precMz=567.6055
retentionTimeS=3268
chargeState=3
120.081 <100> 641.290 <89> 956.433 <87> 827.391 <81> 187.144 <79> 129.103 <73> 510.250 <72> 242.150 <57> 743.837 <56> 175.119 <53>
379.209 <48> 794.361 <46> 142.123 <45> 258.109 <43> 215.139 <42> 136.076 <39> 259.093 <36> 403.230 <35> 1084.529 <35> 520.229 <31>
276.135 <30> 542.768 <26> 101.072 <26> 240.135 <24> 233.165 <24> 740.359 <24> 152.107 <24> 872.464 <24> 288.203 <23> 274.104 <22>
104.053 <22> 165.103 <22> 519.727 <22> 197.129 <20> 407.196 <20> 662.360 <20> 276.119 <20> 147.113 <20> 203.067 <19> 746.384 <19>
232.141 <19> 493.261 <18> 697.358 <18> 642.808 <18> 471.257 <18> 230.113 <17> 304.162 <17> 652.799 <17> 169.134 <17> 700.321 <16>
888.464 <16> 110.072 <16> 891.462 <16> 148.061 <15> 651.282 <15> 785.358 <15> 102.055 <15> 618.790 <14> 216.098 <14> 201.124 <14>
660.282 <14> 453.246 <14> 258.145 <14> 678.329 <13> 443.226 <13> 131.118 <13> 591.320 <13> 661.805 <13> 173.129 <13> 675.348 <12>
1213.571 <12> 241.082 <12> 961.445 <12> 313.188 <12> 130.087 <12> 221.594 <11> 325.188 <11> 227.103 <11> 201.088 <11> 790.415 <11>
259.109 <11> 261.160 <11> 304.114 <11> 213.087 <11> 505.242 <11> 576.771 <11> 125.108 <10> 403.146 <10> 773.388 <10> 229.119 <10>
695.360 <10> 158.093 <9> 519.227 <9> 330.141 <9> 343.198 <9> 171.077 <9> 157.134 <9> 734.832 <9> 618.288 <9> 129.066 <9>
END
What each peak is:
175.119  y1 +R
232.141  y2 +G
379.209  y3 +F
510.250  y4 +M
641.290  y5 +M
740.359  y6 +V
827.391  y7 +S
956.433  y8 +E
1084.529  y9 +K
542.768  y9++
1213.571  y10 +E
642.808  y11++ +A
700.321  y12++ +D
743.837  y13++ +S
794.361  y14++ +T
215.139  b2 +LT
961.445  b9
661.805  b12++ +VMM
158.093  y1-NH3
734.832  y13-H2O++
785.358  y14-H2O++
197.129  b2-H2O
652.799  b12-H2O++
187.144  a2
201.088  int(AE)
203.067  int(SD)
240.135  int(EK-H2O)
258.145  int(EK)
274.104  int(SDA)
304.114  int(TSD)
403.146  int(SDAE)
102.055  imm(E)
104.053  imm(M)
120.081  imm(F)
Suggested sequence: LTSDAEKESVMMFGR
Certainty: near certain, 99%
PTMs: none | Theoretical neutral mass: 1699.7909 Da | Mass error: +2.2 ppm | Explained intensity: 48% | Bond coverage: 14 of 14 | Order not shown by the fragments: none
Another precursor seems to contribute: LQAASPELTQAAIMEK [z=3] - y1 147.113, b2 242.150, b3 313.188, y3 407.196, b5 471.257, y5 591.320, y7 790.415, y8 891.462

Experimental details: The material is from Homo sapiens. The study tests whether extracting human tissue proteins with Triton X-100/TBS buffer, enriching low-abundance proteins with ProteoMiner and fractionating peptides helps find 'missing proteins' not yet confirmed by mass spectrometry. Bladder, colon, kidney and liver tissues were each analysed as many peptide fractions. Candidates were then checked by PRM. Sample conditions: material: kidney tissue; method: LC-MS/MS, Q Exactive HF. Proteolysis: trypsin. Precursors were fragmented using HCD.